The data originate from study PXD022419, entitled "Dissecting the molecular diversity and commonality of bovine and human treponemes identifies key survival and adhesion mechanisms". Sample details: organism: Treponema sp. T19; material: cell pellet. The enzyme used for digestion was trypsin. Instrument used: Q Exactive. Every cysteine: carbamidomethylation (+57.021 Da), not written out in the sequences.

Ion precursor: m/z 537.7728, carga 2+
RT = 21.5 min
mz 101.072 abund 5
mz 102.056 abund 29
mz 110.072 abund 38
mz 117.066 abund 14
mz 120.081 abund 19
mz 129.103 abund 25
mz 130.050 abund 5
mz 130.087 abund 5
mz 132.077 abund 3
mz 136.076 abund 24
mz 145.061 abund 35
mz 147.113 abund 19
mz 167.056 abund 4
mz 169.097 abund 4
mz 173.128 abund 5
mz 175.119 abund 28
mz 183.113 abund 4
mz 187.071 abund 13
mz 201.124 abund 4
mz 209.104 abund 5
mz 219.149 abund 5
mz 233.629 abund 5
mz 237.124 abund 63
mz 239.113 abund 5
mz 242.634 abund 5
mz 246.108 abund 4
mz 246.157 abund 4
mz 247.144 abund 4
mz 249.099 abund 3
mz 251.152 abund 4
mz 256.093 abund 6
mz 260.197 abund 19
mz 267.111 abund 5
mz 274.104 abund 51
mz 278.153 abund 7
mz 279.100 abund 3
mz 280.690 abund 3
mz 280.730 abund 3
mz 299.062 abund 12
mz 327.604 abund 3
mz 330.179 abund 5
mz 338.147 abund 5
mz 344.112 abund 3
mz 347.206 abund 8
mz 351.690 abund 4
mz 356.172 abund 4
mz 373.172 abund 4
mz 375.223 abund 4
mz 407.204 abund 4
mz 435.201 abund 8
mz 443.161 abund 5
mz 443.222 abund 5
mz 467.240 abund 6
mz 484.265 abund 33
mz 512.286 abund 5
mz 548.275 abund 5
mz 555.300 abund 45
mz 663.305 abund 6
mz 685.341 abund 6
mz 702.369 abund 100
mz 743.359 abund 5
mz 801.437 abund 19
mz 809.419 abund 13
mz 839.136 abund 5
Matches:
1. SGEVFAHTAR | 99%
Modifications: none
Chemical formula: C46H71N15O15
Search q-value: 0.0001
Protein match: Uncharacterized protein (HMPREF9195_01285, A0AA87NTA3)
Observed mass: 1073.531 Da
Labelled peaks:
102.06 E immonium
110.07 H immonium
117.07 a(2)+
120.08 F immonium
145.06 b(2)+
175.12 y(1)+
187.07 GE internal
209.10 AH internal
219.15 VF-CO internal
239.11 HT internal
246.11 a(3)+
246.16 y(2)+
247.14 VF internal
256.09 b(3)-H2O+
274.10 b(3)+
278.15 y(5)++
330.18 y(3)-NH3+
347.21 y(3)+
351.69 y(6)++
356.17 FAH internal
373.17 b(4)+
467.24 y(4)-NH3+
484.27 y(4)+
555.30 y(5)+
685.34 y(6)-NH3+
702.37 y(6)+
801.44 y(7)+